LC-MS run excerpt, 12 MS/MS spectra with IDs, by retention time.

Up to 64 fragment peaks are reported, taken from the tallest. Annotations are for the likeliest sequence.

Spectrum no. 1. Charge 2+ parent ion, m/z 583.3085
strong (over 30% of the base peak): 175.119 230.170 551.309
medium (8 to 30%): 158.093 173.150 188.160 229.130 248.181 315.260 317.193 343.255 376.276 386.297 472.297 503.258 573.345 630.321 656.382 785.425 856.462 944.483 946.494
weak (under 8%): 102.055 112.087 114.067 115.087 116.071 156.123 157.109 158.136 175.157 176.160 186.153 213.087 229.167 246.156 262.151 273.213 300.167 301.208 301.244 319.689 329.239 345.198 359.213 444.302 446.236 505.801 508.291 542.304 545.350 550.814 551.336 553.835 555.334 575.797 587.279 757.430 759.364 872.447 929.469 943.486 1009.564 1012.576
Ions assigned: y1 +R at 175.119; y2 +A at 246.156; y3 +A at 317.193; y4 +E at 446.236; b1 +[TMT6plex]-L at 343.255; b2 +E at 472.297; b3 +T at 573.345; y1-H2O at 157.109; y1-NH3 at 158.093; y2-NH3 at 229.130; y3-NH3 at 300.167; y6-CH4SO at 630.321; y7-CH4SO at 759.364; b3-H2O at 555.334; b4-CH4SO at 656.382; b5-CH4SO at 785.425; b6-CH4SO at 856.462; a1 at 315.260; a2 at 444.302; a3 at 545.350; prec-CH4SO++ at 551.309; imm(E) at 102.055; imm(R-NH3) at 112.087; tag ion at 230.170
Potential peptides:
1. [TMT6plex]-LETM[Oxidation]EAAR: almost certain
Chemical formula: C45[13C]4H85N12[15N]O17S; Intensity explained: 66%; Measured neutral mass: 1164.602 Da

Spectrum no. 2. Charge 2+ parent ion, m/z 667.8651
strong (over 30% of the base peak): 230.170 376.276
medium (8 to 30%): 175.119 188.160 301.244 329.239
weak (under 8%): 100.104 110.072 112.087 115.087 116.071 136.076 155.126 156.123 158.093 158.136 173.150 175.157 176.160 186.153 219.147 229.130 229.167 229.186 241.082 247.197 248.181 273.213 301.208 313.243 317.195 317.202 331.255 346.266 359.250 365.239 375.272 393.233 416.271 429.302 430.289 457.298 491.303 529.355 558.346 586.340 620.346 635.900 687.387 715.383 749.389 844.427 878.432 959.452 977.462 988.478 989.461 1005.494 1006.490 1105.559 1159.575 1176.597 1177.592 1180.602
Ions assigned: y1 +K[TMT6plex] at 376.276; y2 +D at 491.303; y3 +E at 620.346; y4 +E at 749.389; y5 +E at 878.432; y6 +Q at 1006.490; b1 +[TMT6plex]-V at 329.239; b2 +Q at 457.298; b3 +E at 586.340; b4 +E at 715.383; b5 +E at 844.427; b6 +D at 959.452; y1-NH3 at 359.250; y6-H2O at 988.478; y6-NH3 at 989.461; a1 at 301.244; a2 at 429.302; a3 at 558.346; a4 at 687.387; tag ion at 230.170
Potential peptides:
1. [TMT6plex]-VQEEEDK[TMT6plex]: almost certain
Chemical formula: C51[13C]8H97N11[15N]2O21; Intensity explained: 67%; Measured neutral mass: 1333.716 Da

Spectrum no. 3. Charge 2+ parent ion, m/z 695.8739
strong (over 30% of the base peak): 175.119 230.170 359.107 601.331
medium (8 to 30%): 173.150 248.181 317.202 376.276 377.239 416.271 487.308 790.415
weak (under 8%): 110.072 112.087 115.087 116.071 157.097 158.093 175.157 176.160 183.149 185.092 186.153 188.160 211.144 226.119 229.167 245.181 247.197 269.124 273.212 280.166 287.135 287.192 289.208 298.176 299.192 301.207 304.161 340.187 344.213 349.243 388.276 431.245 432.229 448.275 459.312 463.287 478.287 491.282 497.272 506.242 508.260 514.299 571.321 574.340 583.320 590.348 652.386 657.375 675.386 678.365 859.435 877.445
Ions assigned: y1 +R at 175.119; y2 +E at 304.161; y4 +PL at 514.299; y5 +S at 601.331; b1 +[TMT6plex]-S at 317.202; b2 +V at 416.271; b3 +A at 487.308; b4 +S at 574.340; b5 +T at 675.386; b6 +D at 790.415; b7 +S at 877.445; y1-NH3 at 158.093; y2-NH3 at 287.135; y4-NH3 at 497.272; y5-H2O at 583.320; b5-H2O at 657.375; b7-H2O at 859.435; a1 at 289.208; a2 at 388.276; a3 at 459.312; int(SPL-H2O) at 280.166; int(SPL) at 298.176; int(PLE) at 340.187; imm(R-NH3) at 112.087; tag ion at 230.170
Potential peptides:
1. [TMT6plex]-SVASTDSPLER: almost certain
Chemical formula: C55[13C]4H100N15[15N]O22; Intensity explained: 49%; Measured neutral mass: 1389.733 Da

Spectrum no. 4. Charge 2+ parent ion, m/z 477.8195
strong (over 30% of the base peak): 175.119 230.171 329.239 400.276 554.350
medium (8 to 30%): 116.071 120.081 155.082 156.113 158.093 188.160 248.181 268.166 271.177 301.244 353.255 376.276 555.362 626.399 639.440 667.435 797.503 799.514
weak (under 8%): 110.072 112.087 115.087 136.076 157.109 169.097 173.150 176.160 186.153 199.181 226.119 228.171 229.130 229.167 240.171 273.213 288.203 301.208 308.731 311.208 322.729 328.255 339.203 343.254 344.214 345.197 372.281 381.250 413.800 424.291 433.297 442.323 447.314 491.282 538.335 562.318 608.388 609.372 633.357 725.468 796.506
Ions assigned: y1 +R at 175.119; y2 +I at 288.203; y5 +PGL at 555.362; y6 +A at 626.399; b1 +[TMT6plex]-V at 329.239; b2 +A at 400.276; b4 +PG at 554.350; b5 +L at 667.435; y1-H2O at 157.109; y1-NH3 at 158.093; y2-NH3 at 271.177; y5-NH3 at 538.335; y6-NH3 at 609.372; a1 at 301.244; a2 at 372.281; a5 at 639.440; int(PG) at 155.082; int(AP) at 169.097; int(APG) at 226.119; int(PGL) at 268.166; int(APGL) at 339.203; int(PGLI) at 381.250; imm(R-NH3) at 112.087; tag ion at 230.171
Potential peptides:
1. [TMT6plex]-VAPGLIR: highly likely
Chemical formula: C41[13C]4H80N11[15N]O10; Intensity explained: 70%; Measured neutral mass: 953.624 Da

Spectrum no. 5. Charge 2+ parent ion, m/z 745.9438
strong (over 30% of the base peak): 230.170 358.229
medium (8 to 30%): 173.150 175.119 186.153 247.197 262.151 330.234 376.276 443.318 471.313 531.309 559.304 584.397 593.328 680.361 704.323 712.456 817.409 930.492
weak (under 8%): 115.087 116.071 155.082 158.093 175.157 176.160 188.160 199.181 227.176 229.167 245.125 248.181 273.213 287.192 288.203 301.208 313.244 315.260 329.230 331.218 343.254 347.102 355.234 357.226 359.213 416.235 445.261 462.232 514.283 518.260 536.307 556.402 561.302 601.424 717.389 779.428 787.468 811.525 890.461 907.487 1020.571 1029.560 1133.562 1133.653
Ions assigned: y1 +K[TMT6plex] at 376.276; y2 +C[Carbamidomethyl] at 536.307; y3 +G at 593.328; y4 +S at 680.361; y5 +V at 779.428; y6 +Q at 907.487; y7 +I at 1020.571; y8 +I at 1133.653; b1 +[TMT6plex]-Q at 358.229; b2 +I at 471.313; b3 +I at 584.397; b4 +Q at 712.456; b5 +V at 811.525; y6-NH3 at 890.461; a1 at 330.234; a2 at 443.318; a3 at 556.402; int(II-CO) at 199.181; int(II) at 227.176; int(IIQ) at 355.234; tag ion at 230.170
Potential peptides:
1. [TMT6plex]-QIIQVSGC[Carbamidomethyl]K[TMT6plex]: almost certain
Chemical formula: C59[13C]8H117N15[15N]2O18S; Intensity explained: 61%; Taxon: Emiliania huxleyi; Measured neutral mass: 1489.873 Da
Likely co-fragmented peptide: [TMT6plex]-QC[Carbamidomethyl]ADLLVAESR, 2+, precursor 745.90. Ions: y1 at 175.119; y2 at 262.151; y4 at 462.232; b2 at 518.260; y5 at 561.302; b4 at 704.323; y7 at 787.468; b5 at 817.409; b6 at 930.492; b7 at 1029.560; y10 at 1133.562

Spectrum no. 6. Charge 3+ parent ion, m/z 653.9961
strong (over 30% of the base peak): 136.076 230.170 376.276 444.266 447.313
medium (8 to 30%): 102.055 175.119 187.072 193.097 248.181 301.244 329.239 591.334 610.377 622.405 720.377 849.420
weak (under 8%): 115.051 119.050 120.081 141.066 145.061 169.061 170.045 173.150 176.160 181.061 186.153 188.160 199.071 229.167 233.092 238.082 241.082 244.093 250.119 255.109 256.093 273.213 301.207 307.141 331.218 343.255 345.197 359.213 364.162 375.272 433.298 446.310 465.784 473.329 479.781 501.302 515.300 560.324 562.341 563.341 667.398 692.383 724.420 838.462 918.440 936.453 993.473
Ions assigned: y1 +K[TMT6plex] at 376.276; y2 +A at 447.313; y3 +Y at 610.377; y4 +G at 667.398; y5 +G at 724.420; y7 +GG at 838.462; b1 +[TMT6plex]-V at 329.239; b2 +D at 444.266; b3 +F at 591.334; b4 +E at 720.377; b5 +E at 849.420; b6 +S at 936.453; b7 +G at 993.473; b6-H2O at 918.440; a1 at 301.244; a3 at 563.341; a4 at 692.383; int(GG) at 115.051; int(SG) at 145.061; int(GE-H2O) at 169.061; int(GE) at 187.072; int(GEG) at 244.093; imm(E) at 102.055; imm(F) at 120.081; imm(Y) at 136.076; tag ion at 230.170
Potential peptides:
1. [TMT6plex]-VDFEESGEGGGGYAK[TMT6plex]: almost certain
Chemical formula: C80[13C]8H132N18[15N]2O30; Intensity explained: 70%; Measured neutral mass: 1958.966 Da

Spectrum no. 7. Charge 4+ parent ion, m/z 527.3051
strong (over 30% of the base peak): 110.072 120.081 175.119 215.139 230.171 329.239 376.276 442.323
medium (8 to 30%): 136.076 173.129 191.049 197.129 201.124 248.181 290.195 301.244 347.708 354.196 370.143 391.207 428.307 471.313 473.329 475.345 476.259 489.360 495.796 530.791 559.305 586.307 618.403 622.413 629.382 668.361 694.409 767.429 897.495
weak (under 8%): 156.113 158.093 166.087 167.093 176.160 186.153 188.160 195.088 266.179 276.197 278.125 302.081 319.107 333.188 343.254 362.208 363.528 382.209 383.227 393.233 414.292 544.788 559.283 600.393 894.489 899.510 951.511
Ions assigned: y1 +K[TMT6plex] at 376.276; y2 +L at 489.360; y3 +E at 618.403; b1 +[TMT6plex]-V at 329.239; b2 +L at 442.323; b3++ +H at 290.195; b4 +D at 694.409; b4++ at 347.708; b5++ +A at 383.227; b6 +E at 894.489; b7 +G at 951.511; b7++ at 476.259; b8++ +H at 544.788; b8+++ at 363.528; y3-H2O at 600.393; b9-H2O++ at 586.307; a1 at 301.244; imm(H) at 110.072; tag ion at 230.171
Potential peptides:
1. [TMT6plex]-VLHDAEGHTVTVELK[TMT6plex]: almost certain
Chemical formula: C88[13C]8H158N22[15N]2O28; Intensity explained: 46%; Taxon: Emiliania huxleyi; Measured neutral mass: 2105.191 Da

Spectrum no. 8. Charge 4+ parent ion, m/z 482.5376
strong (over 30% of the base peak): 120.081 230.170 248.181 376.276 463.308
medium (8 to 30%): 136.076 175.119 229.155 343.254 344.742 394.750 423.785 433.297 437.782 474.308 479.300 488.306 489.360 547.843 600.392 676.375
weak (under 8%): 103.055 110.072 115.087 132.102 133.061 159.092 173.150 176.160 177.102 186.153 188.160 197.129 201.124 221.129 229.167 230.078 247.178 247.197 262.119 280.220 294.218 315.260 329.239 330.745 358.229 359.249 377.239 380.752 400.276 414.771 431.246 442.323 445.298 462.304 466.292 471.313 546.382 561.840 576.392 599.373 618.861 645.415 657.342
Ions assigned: y1 +K[TMT6plex] at 376.276; y2 +S at 463.308; y3 +L at 576.392; b1++ +[TMT6plex]-K[TMT6plex] at 294.218; b2++ +T at 344.742; b3++ +W at 437.782; b4++ +T at 488.306; b5++ +F at 561.840; b6++ +N at 618.861; b7++ +D at 676.375; y1-NH3 at 359.249; y2-H2O at 445.298; b4-H2O++ at 479.300; int(LS) at 201.124; int(ND) at 230.078; int(FN) at 262.119; imm(F) at 120.081; imm(W) at 159.092; tag ion at 230.170
Potential peptides:
1. [TMT6plex]-K[TMT6plex]TWTFNDLSK[TMT6plex]: almost certain
Chemical formula: C81[13C]12H146N17[15N]3O23; Intensity explained: 54%; Measured neutral mass: 1926.121 Da

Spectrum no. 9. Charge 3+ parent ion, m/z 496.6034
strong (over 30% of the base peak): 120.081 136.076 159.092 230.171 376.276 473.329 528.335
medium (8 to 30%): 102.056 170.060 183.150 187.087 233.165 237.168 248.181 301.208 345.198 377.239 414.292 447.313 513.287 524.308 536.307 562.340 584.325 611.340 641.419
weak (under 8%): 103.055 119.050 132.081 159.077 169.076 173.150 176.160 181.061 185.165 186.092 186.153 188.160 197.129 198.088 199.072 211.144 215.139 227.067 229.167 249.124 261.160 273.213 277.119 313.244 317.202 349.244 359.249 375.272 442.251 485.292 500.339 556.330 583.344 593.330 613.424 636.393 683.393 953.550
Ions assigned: y1 +K[TMT6plex] at 376.276; y2 +A at 447.313; y3 +D at 562.340; b1 +[TMT6plex]-F at 377.239; b2 +F at 524.308; b3 +S at 611.340; y1-NH3 at 359.249; b3-H2O at 593.330; a1 at 349.244; a3 at 583.344; imm(E) at 102.056; imm(F) at 120.081; imm(W) at 159.092; tag ion at 230.171
Potential peptides:
1. [TMT6plex]-FFSWEDAK[TMT6plex]: almost certain
Chemical formula: C66[13C]8H104N12[15N]2O18; Intensity explained: 43%; Measured neutral mass: 1486.788 Da

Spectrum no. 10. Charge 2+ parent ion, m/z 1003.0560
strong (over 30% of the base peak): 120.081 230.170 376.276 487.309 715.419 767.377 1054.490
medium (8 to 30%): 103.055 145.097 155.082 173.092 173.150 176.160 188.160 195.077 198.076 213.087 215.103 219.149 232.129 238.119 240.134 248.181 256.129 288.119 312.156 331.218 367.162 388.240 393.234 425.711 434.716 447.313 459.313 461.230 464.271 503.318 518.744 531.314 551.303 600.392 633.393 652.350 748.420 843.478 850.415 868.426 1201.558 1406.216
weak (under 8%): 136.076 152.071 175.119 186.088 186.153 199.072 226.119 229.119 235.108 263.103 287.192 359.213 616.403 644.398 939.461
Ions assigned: y1 +K[TMT6plex] at 376.276; y2 +A at 447.313; y3 +W at 633.393; y4 +D at 748.420; b1 +[TMT6plex]-T at 331.218; b2 +G at 388.240; b3 +V at 487.309; b4 +L at 600.392; b5 +D at 715.419; b6 +Q at 843.478; a3 at 459.313; tag ion at 230.170
Potential peptides:
1. [TMT6plex]-TGVLDQVVTDDWAK[TMT6plex]: almost certain
Chemical formula: C84[13C]8H147N19[15N]2O28; Intensity explained: 32%; Measured neutral mass: 2004.097 Da

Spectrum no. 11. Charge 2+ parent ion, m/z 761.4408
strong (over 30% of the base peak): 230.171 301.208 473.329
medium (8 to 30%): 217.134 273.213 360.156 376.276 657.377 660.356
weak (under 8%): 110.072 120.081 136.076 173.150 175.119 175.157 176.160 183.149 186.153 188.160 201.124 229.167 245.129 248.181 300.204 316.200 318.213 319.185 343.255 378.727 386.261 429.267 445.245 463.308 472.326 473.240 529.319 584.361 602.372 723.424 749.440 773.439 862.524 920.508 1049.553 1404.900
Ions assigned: y1 +K[TMT6plex] at 376.276; y2 +P at 473.329; y3 +E at 602.372; y4 +F at 749.440; y5 +L at 862.524; b1 +[TMT6plex]-A at 301.208; b4 +PFD at 660.356; b5 +L at 773.439; b6 +F at 920.508; b7 +E at 1049.553; y3-H2O at 584.361; a1 at 273.213; int(PF-CO) at 217.134; int(PF) at 245.129; int(PFD) at 360.156; int(PFDL) at 473.240; imm(F) at 120.081; tag ion at 230.171
Potential peptides:
1. [TMT6plex]-APFDLFEPK[TMT6plex]: almost certain
Chemical formula: C68[13C]8H114N12[15N]2O18; Intensity explained: 78%; Measured neutral mass: 1520.867 Da

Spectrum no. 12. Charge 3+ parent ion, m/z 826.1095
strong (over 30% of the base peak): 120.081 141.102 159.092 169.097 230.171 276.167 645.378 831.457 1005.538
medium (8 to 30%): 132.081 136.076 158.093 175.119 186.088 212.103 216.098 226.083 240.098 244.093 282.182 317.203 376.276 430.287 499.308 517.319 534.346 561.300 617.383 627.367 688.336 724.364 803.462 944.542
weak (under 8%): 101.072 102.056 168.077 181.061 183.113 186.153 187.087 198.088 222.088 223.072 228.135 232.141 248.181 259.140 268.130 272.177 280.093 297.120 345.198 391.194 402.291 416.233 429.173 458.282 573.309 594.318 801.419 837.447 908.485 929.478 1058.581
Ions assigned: y1 +R at 175.119; y2 +T at 276.167; y3 +D at 391.194; y5 +GI at 561.300; y6 +Y at 724.364; y7 +L at 837.447; y8 +A at 908.485; y9 +P at 1005.538; b1 +[TMT6plex]-S at 317.203; b2 +L at 430.287; b3 +S at 517.319; b4 +Q at 645.378; b5 +W at 831.457; b6 +L at 944.542; b7 +N at 1058.581; y1-NH3 at 158.093; y2-NH3 at 259.140; b3-H2O at 499.308; b4-H2O at 627.367; a2 at 402.291; a4 at 617.383; a5 at 803.462; int(PA-CO) at 141.102; int(PA) at 169.097; int(QG) at 186.088; int(SQ-H2O) at 198.088; int(SQ) at 216.098; int(NE-H2O) at 226.083; int(LN) at 228.135; int(NE) at 244.093; int(PAL) at 282.182; int(NEQG) at 429.173; imm(Q) at 101.072; imm(E) at 102.056; imm(Y) at 136.076; imm(W) at 159.092; tag ion at 230.171
Potential peptides:
1. [TMT6plex]-SLSQWLNEQGVPALYGIDTR: almost certain
Chemical formula: C108[13C]4H175N28[15N]O34; Intensity explained: 77%; Measured neutral mass: 2475.307 Da

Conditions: The sample was obtained from Emiliania huxleyi. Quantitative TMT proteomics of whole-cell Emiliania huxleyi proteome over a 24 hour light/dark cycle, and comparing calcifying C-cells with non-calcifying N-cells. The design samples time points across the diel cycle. Protease: trypsin. Spectra were recorded on Q Exactive HF using HCD fragmentation.